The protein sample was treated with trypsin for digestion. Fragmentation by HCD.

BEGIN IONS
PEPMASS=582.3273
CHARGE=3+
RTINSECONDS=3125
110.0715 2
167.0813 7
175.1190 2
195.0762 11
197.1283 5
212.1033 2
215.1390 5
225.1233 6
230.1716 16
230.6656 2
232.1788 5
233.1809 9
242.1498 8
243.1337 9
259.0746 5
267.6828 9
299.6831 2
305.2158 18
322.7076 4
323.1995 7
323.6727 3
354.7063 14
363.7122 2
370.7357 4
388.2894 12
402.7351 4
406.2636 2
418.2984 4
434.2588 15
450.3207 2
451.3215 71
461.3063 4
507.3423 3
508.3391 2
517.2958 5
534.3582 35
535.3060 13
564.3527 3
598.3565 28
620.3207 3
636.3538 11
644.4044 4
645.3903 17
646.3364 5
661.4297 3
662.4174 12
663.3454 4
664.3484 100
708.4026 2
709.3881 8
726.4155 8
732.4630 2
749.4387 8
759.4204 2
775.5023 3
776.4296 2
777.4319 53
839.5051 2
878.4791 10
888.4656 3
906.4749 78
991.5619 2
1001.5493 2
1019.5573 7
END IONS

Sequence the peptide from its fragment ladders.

Charge 3+ and m/z 582.3273 put the neutral mass of the precursor at 1743.960 Da.

y ions, from the C-terminus, starting at water plus a proton (19.018):
y1 451.3215: +432.3037 = K(+304.21)
y2 598.3565: +147.0350 = M(+15.99)
y3 726.4155: +128.0590 = Q
y4 839.5051: +113.0896 = L/I
The last y ion falls 905.46 short of MH+, which corresponds to residues left unassigned

Starting from a proton (1.007), the b series reads from the N-terminus:
b1 434.2588: +433.2515 = E with the terminal +304.21
b2 535.3060: +101.0472 = T
b3 664.3484: +129.0424 = E
b4 777.4319: +113.0835 = L/I
b5 906.4749: +129.0430 = E
b6 1019.5573: +113.0824 = L/I
Difference between MH+ less water and the last b ion: 707.40 = residues left unassigned

The spectrum is assigned to (+304.21)-ETELELQM(+15.99)K(+304.21), calculated mass 1743.957 Da. The masses do not tell L from I, so that choice is not read from the ladders.

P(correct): 0.99
Annotation: 664.3484 = b3; 906.4749 = b5; 451.3215 = y1; 777.4319 = b4; 534.3582 = y2-CH4SO; 598.3565 = y2; 305.2158 = intact tag; 434.2588 = b1; 535.3060 = b2; 662.4174 = y3-CH4SO; 636.3538 = a3; 878.4791 = a5; 267.6828 = y2-CH4SO^2; 243.1337 = internal EL; 749.4387 = a4; 709.3881 = y3-NH3; 242.1498 = internal LQ; 726.4155 = y3; 1019.5573 = b6; 225.1233 = internal EL-H2O; 646.3364 = b3-H2O; 215.1390 = internal EL-CO; 517.2958 = b2-H2O; 888.4656 = b5-H2O; 775.5023 = y4-CH4SO; 406.2636 = a1; 708.4026 = y3-H2O; 759.4204 = b4-H2O; 299.6831 = y2^2; 839.5051 = y4; 363.7122 = y3^2; 991.5619 = a6; 1001.5493 = b6-H2O